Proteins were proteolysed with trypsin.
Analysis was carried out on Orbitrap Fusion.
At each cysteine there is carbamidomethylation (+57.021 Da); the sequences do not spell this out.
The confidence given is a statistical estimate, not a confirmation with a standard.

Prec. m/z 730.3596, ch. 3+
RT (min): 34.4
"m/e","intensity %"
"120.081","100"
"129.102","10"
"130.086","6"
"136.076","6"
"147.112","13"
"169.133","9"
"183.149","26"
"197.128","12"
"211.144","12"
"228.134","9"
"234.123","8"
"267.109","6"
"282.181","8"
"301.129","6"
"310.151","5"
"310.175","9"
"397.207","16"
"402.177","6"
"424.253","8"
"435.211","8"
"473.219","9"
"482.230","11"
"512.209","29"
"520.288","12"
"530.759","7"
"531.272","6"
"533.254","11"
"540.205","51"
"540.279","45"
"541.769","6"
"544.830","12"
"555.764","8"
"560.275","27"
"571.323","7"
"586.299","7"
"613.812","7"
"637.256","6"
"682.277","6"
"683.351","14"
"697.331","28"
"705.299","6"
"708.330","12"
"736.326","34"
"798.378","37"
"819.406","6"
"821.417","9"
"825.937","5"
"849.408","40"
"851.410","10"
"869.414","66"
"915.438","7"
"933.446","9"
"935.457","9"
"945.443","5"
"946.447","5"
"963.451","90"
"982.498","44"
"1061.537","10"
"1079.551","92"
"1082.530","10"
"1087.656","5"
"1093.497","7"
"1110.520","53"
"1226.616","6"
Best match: GSEEHPVINFPLATHYSYK (almost certain, 99%)
PTMs: none | Chemical formula: C101H145N25O30 | Theoretical neutral mass: 2188.0589 Da | Share of listed intensity explained: 92% | Bonds covered: 14 of 18
Identified fragments:
imm(F)	120.08
y1-18	129.10
y1-17	130.09
imm(Y)	136.08
y1	147.11
int PV-28	169.13
int PL-28	183.15
int PV	197.13
int PL	211.14
int IN	228.13
int EH	267.11
int PLA	282.18
int HY	301.13
int ATH	310.15
y2	310.18
y3	397.21
int THY	402.18
int PVIN	424.25
y7^2	435.21
b9-18^2	473.22
b9^2	482.23
a5	512.21
int PLATH	520.29
y9-18^2	531.27
b5	540.21
y9^2	540.28
b10^2	555.76
y4	560.28
int PVINF	571.32
y10^2	613.81
b6	637.26
int PLATHY	683.35
y5	697.33
a7	708.33
b7	736.33
y6	798.38
a8	821.42
b8	849.41
y7-18	851.41
y7	869.41
a9	935.46
b9-18	945.44
b9-18 M+1	946.45
b9	963.45
y8	982.50
y9-18	1061.54
y9	1079.55
a10	1082.53
b10-17	1093.50
b10	1110.52
y10	1226.62